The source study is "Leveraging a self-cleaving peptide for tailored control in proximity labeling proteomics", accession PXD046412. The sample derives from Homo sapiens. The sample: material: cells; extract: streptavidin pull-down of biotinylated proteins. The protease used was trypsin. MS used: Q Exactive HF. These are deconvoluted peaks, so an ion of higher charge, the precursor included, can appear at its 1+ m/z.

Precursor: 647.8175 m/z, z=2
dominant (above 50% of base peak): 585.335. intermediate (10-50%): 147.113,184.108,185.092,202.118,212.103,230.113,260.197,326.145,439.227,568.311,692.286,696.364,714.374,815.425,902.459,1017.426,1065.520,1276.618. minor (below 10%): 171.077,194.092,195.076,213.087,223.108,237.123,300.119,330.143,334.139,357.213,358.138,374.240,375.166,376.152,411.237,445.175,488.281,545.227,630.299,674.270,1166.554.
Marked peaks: 147.11 -> y1; 260.20 -> y2; 374.24 -> y3; 488.28 -> y4; 585.34 -> y5; 714.37 -> y6; 815.43 -> y7; 902.46 -> y8; 1065.52 -> y9; 230.11 -> b2; 357.21 -> y3-17; 568.31 -> y5-17; 696.36 -> y6-18; 212.10 -> b2-18; 213.09 -> b2-17; 375.17 -> b3-18; 376.15 -> b3-17; 692.29 -> b6-18; 1017.43 -> b9-18; 202.12 -> a2; 326.15 -> int(PNN); 439.23 -> int(PNNL)
Matches: {"QTYSTEPNNLK": "confident"}
Chemical formula: C55H87N15O21
Monoisotopic mass: 1293.6201 Da
Error: +0.3 ppm
Bonds covered: 9 of 10
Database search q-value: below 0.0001
Protein's organism: Homo sapiens
Observed mass: 1293.620 Da
Residues the ladder does not order: Q1-T2